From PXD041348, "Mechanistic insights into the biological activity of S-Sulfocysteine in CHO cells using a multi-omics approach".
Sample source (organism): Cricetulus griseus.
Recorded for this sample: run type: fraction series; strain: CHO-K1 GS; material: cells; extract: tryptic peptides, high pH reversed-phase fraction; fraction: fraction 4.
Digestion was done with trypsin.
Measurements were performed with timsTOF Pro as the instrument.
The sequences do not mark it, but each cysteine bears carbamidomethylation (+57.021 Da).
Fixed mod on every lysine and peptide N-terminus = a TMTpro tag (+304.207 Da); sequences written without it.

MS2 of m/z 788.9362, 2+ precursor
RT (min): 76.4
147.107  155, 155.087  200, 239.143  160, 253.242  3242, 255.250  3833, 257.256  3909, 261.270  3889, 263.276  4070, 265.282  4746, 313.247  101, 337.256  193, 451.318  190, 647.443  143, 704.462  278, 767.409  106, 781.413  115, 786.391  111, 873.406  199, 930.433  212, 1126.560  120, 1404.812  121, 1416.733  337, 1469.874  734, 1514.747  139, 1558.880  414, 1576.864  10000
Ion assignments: 451.318 (y1 +K); 647.443 (y3 +PV); 704.462 (y4 +G); 786.391 (b4); 873.406 (b5 +S); 930.433 (b6 +G); 1126.560 (b8 +PV); 1576.864 (p)
Sequence: SFSCSGPVK
How sure: good, 90%
Mods: only the fixed ones
Error: +0.2 ppm
Measured neutral mass: 1575.858 Da